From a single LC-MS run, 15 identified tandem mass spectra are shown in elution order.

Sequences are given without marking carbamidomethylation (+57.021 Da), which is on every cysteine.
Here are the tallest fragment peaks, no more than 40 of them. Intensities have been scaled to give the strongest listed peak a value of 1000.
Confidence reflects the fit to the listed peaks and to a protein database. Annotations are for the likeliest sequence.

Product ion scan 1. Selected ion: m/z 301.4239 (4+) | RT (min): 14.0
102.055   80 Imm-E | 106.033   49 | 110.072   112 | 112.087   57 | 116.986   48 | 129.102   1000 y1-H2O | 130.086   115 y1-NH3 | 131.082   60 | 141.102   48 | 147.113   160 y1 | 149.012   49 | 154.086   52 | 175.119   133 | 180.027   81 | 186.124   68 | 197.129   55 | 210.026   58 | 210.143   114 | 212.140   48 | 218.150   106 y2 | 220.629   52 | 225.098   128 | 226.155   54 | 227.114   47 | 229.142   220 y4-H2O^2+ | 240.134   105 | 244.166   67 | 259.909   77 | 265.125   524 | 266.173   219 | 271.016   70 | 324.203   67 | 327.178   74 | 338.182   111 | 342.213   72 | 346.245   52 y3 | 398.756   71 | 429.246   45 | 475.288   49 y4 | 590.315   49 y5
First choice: LGGKVSADEKAK (confidence 90%)

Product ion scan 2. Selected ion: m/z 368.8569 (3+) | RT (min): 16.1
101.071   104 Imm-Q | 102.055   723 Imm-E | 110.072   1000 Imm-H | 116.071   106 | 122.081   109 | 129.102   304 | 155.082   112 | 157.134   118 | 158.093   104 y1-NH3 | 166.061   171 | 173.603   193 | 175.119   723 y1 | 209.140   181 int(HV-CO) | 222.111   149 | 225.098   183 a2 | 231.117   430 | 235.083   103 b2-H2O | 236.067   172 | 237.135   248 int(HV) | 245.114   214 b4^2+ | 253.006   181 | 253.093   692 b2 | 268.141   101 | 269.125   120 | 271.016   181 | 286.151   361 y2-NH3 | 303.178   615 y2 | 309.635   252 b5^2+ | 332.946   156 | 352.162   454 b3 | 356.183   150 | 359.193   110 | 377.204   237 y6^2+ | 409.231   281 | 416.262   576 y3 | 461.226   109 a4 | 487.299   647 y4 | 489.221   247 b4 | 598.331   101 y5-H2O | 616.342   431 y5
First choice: DHVHEAIQR (confidence 99%)

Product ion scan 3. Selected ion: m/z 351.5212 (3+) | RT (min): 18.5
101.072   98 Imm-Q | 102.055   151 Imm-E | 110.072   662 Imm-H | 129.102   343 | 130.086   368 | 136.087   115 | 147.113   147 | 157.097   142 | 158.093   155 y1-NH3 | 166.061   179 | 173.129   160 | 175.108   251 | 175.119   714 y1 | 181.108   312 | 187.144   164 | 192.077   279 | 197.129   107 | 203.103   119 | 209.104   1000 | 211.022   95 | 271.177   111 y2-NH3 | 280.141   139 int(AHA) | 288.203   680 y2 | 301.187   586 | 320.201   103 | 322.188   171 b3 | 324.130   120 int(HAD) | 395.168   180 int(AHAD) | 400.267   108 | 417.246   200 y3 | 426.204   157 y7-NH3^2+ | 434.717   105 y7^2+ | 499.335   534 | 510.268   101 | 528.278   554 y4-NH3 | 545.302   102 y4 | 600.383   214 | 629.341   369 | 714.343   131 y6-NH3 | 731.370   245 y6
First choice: LAHADQEIR (confidence 99%)

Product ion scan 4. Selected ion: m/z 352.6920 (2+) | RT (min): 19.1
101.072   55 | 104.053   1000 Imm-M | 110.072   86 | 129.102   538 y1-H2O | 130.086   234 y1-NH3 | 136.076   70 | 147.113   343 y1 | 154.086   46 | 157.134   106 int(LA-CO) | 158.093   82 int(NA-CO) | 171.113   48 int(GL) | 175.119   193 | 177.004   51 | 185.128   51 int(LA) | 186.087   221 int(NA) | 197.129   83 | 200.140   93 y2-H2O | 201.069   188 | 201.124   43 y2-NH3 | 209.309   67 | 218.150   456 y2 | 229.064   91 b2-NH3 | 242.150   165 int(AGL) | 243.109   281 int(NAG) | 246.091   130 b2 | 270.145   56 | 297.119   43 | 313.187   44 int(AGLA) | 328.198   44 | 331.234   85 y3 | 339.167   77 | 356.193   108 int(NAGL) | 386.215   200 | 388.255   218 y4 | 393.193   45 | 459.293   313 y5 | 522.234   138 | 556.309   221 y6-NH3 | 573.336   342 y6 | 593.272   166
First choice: MNAGLAK (confidence 99%)

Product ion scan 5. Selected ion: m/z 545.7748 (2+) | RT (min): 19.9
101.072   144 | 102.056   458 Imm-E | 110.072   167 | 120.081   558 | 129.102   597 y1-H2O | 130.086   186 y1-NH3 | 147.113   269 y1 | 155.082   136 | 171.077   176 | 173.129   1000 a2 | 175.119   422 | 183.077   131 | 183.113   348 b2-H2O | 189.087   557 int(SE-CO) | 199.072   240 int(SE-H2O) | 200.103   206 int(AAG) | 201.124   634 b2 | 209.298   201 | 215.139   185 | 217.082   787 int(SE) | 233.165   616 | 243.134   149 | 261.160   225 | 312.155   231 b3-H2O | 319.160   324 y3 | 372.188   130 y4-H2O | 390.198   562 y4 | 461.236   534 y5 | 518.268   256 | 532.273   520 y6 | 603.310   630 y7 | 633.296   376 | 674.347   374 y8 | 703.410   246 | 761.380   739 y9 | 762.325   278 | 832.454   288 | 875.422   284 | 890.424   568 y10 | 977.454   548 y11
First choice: LSESAAAAAGDK (confidence 99%)

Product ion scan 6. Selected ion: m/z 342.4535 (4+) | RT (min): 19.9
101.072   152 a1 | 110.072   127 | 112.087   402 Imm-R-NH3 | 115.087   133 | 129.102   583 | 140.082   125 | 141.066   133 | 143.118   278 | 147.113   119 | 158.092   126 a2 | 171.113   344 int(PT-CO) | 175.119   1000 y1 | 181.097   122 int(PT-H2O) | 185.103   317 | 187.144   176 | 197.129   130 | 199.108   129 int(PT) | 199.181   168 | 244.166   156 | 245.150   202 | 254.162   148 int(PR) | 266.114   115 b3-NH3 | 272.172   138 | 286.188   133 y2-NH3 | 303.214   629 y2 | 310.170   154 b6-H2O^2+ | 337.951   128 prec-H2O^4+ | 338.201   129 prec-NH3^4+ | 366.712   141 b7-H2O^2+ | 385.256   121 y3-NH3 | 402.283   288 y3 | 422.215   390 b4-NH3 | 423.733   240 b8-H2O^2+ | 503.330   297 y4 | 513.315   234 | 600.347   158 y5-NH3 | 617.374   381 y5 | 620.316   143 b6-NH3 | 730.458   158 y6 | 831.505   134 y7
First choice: QGPRPTLNTVKR (confidence 99%)

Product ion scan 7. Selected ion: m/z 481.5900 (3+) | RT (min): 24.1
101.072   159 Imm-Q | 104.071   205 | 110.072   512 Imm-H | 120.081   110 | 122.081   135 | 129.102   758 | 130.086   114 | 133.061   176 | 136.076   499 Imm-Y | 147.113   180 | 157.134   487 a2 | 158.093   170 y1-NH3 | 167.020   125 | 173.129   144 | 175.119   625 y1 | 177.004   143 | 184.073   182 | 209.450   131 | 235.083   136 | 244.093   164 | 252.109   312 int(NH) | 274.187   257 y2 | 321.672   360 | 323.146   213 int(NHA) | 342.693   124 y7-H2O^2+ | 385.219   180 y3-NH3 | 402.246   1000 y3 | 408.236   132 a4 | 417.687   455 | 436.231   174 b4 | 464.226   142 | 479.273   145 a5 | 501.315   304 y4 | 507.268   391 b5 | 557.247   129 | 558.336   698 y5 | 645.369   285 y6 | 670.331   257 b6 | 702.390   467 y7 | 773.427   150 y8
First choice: AINHAYAGSGVQVR (confidence 99%)

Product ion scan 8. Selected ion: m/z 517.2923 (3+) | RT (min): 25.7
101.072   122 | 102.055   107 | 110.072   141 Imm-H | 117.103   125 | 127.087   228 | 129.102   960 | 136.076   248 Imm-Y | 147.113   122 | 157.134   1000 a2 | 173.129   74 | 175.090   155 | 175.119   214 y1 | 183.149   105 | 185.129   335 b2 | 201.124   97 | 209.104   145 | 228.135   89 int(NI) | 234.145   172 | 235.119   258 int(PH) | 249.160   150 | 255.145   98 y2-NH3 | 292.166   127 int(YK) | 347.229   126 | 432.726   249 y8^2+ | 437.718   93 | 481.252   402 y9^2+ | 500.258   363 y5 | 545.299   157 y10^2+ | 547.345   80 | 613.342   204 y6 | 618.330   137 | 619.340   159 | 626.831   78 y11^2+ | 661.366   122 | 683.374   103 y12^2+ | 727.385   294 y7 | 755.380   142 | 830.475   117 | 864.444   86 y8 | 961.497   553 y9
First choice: AILYKPHNIGGNPR (confidence 99%)

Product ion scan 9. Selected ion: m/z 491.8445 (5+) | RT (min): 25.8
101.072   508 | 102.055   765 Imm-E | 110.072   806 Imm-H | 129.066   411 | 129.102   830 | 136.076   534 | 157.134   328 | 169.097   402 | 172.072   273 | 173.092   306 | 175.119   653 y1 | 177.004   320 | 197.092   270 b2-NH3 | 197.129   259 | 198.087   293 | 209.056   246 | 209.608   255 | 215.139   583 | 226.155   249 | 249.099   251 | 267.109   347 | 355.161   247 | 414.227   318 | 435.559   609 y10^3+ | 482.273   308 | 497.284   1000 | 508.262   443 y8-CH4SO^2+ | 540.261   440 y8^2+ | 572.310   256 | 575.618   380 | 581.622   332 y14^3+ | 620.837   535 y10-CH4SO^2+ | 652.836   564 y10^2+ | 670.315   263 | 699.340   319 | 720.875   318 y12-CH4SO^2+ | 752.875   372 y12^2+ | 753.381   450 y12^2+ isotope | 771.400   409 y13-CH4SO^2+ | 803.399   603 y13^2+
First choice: VNGAEIEHTAEPKEETEIM[Oxidation]RR (confidence 90%)

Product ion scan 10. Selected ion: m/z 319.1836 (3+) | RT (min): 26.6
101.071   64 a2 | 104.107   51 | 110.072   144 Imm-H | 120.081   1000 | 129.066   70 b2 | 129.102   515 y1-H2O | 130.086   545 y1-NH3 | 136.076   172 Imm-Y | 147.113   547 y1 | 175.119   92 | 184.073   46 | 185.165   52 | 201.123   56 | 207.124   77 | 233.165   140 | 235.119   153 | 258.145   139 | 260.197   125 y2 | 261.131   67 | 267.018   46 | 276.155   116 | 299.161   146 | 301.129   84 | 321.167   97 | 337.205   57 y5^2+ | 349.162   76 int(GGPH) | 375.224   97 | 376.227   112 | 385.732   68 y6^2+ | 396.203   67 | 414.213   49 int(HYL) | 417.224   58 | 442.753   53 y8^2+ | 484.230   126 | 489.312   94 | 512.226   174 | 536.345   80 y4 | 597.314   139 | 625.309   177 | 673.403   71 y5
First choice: AGGPHYLLK (confidence 99%)

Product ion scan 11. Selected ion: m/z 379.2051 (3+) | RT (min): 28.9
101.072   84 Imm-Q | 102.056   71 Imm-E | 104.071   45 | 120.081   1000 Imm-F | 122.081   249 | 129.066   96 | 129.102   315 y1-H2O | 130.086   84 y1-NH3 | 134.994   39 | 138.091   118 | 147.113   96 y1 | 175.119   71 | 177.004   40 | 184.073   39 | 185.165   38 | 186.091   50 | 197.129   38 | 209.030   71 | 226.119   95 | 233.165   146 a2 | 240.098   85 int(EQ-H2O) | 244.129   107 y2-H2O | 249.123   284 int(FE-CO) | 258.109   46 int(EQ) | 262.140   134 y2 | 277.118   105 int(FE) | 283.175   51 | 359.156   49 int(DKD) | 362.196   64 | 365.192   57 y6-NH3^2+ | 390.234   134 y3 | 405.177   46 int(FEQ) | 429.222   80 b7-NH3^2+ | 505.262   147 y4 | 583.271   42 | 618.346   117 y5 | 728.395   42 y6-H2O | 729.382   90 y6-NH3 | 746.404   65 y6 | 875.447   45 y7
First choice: LFEQIDKDK (confidence 99%)

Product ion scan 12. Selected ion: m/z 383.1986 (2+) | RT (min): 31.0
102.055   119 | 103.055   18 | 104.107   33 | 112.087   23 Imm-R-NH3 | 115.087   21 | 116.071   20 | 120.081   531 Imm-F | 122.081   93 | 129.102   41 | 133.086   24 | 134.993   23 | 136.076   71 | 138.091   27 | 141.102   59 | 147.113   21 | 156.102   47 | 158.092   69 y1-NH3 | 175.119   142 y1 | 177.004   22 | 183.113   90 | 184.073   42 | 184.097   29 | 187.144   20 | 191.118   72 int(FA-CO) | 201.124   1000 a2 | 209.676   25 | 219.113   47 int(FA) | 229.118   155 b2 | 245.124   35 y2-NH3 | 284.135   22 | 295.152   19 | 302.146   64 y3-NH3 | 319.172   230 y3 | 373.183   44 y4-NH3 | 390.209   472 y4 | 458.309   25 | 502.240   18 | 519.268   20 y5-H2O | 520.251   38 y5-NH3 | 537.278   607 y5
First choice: DLFAGSR (confidence 95%)

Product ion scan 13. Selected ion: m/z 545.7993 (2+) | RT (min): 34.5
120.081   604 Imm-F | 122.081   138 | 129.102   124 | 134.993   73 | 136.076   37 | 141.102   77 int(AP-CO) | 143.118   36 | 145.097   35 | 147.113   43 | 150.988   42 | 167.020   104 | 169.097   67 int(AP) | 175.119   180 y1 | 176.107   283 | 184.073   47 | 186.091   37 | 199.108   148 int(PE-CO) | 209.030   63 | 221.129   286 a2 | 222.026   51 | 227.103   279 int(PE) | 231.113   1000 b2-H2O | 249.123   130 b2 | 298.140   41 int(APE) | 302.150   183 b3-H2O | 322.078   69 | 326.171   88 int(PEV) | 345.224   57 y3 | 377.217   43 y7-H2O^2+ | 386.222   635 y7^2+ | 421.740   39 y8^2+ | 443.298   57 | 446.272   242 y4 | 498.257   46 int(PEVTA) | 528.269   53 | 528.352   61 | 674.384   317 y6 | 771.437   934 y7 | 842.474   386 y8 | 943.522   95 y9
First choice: FTAPEVTAVR (confidence 99%)

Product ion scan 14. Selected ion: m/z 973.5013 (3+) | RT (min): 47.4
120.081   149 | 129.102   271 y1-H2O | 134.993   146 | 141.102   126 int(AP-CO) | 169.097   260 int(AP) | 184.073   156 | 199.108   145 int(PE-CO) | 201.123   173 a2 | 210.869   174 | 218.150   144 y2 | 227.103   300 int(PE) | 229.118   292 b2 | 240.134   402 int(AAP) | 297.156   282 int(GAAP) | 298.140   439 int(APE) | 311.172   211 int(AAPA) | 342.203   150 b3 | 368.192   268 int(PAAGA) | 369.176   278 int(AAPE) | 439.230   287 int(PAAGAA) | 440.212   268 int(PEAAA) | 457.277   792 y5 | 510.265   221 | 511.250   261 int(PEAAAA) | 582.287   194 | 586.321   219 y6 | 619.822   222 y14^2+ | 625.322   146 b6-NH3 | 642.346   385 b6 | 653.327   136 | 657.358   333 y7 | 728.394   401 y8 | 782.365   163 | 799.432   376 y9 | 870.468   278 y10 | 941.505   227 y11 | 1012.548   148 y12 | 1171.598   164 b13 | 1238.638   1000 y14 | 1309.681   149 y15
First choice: DLLSNVGSSVGAAPAAGAAAPEAAAAAAEPAAAK (confidence 90%)

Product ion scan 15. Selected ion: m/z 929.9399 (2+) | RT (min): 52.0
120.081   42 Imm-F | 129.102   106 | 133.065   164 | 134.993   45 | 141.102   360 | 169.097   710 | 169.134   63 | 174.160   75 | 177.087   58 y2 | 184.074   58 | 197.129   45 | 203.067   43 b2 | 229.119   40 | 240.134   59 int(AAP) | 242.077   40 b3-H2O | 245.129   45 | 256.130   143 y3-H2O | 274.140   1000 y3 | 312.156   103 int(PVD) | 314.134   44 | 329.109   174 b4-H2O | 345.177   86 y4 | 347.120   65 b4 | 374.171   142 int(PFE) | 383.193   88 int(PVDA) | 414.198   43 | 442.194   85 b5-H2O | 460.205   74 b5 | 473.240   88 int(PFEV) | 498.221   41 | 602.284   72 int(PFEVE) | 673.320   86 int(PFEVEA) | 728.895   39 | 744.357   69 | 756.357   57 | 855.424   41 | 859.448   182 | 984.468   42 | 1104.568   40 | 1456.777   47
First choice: DSGSLPVDAPFEVEAAPAS (confidence 90%)

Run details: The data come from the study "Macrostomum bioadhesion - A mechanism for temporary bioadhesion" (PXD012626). The sample material stems from Macrostomum lignano. Enzymatic digestion was performed using trypsin. Acquisition details: instrument Q Exactive, fragmentation HCD.